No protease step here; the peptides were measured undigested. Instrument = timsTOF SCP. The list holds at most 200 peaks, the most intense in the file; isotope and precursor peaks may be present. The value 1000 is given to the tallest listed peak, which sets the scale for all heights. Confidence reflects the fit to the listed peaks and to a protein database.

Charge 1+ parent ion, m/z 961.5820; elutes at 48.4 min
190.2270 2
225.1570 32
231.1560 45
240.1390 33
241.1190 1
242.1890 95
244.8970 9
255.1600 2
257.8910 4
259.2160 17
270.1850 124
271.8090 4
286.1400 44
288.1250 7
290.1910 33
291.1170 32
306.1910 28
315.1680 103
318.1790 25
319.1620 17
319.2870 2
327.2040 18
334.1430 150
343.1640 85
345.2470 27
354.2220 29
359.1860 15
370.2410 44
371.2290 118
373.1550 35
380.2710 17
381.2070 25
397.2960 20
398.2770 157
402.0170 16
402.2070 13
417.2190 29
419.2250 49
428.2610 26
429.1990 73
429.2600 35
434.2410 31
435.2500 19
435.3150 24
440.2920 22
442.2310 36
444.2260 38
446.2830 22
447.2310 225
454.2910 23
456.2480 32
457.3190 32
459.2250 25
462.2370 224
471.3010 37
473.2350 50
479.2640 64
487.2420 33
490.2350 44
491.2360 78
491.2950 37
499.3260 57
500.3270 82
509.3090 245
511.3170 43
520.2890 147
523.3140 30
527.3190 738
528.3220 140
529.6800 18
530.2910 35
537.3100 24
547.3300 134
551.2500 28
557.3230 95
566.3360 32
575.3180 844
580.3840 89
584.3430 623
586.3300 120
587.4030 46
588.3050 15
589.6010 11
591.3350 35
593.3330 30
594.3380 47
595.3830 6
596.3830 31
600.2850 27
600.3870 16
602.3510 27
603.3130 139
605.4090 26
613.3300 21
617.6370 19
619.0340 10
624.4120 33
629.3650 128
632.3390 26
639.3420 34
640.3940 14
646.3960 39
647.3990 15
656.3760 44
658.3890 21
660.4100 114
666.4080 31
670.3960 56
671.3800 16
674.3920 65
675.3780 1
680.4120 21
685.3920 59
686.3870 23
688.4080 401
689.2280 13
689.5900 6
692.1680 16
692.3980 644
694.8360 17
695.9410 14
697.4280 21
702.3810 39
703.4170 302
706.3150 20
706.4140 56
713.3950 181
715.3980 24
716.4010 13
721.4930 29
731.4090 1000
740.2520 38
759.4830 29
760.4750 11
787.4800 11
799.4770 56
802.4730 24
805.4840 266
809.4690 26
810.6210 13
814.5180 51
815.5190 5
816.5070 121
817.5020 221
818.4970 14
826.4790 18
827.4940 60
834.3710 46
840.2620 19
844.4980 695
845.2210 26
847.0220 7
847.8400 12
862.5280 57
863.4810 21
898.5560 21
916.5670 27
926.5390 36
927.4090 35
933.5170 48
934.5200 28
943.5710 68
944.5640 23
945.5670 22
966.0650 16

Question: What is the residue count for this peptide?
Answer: The peptide is 9 residues long.

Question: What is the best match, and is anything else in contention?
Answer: GVLKEGFLV
Confidence: 99%

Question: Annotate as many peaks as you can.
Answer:
242.19: a3
270.19: b3
315.17: KEG internal
318.18: GFL internal
334.14: EGF internal
371.23: LKE internal
380.27: b4-H2O
398.28: b4
447.23: EGFL internal
462.24: KEGF internal
499.33: a5
509.31: b5-H2O
527.32: b5
528.32: b5 isotope
566.34: b6-H2O
584.34: b6
674.39: y6-H2O
675.38: y6-NH3
692.40: y6
703.42: a7
713.40: b7-H2O
731.41: b7
787.48: y7-H2O
805.48: y7
816.51: a8
826.48: b8-H2O
844.50: b8
943.57: precursor-H2O
944.56: precursor-H2O isotope
945.57: precursor-H2O 2nd isotope

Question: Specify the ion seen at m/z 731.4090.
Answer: m/z 731.4090, ion b7, the first 7 residues (GVLKEGF), charge 1+.

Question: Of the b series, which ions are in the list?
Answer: b3, b4, b5, b6, b7 and b8.

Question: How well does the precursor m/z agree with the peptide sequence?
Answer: The expected m/z is 961.5717, making the error +10.7 ppm.

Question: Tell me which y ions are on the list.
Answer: y6 and y7.